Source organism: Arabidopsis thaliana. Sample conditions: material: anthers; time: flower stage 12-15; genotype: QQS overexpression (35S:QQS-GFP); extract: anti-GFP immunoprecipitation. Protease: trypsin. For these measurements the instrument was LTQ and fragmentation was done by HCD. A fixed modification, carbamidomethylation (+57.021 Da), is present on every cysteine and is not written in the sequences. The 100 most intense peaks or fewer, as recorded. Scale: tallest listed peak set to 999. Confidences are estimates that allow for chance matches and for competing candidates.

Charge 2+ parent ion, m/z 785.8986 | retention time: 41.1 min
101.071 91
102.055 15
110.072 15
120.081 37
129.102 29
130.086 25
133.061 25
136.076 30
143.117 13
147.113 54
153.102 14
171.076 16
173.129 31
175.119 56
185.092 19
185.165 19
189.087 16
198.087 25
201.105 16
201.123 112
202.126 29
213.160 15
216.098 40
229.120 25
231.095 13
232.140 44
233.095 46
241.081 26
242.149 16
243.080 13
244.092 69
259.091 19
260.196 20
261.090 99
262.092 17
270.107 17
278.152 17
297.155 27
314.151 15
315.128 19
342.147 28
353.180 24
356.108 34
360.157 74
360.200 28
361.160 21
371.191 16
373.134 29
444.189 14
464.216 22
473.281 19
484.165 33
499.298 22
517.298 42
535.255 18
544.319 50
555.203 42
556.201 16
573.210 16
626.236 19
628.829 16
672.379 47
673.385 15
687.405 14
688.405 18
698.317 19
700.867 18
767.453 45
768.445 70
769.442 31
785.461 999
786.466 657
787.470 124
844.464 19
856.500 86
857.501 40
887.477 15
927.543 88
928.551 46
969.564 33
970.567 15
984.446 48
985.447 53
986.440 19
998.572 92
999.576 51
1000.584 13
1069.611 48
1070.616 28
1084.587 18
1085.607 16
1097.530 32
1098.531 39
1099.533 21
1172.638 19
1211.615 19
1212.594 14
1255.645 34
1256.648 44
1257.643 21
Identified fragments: y1 = 175.119 | y2 = 232.140 | y3 = 360.200 | y4 = 473.281 | y5 = 544.319 | y6 = 672.379 | y8 = 856.500 | y9 = 927.543 | y10 = 998.572 | y11 = 1069.611 | b2 = 259.091 | b5 = 573.210 | y7-17 = 768.445 | b2-18 = 241.081 | b3-18 = 356.108 | b4-18 = 484.165 | b5-18 = 555.203 | b6-18 = 626.236 | a1 = 102.055 | a2 = 231.095 | int. DQA = 315.128 | int. EDQ = 373.134 | imm. Q = 101.071 | y6 M+1 = 673.385 | y7-17 M+1 = 769.442 | y8 M+1 = 857.501 | y9 M+1 = 928.551 | y10 M+1 = 999.576 | y10 M+2 = 1000.584 | y11 M+1 = 1070.616
Matches:
1. EEDQAAAALQALQGR (99%)
Modified residues: none
Monoisotopic mass: 1569.7747 Da
Mass error: +5.1 ppm
Matched intensity: 25%
Bond coverage: 11 of 14
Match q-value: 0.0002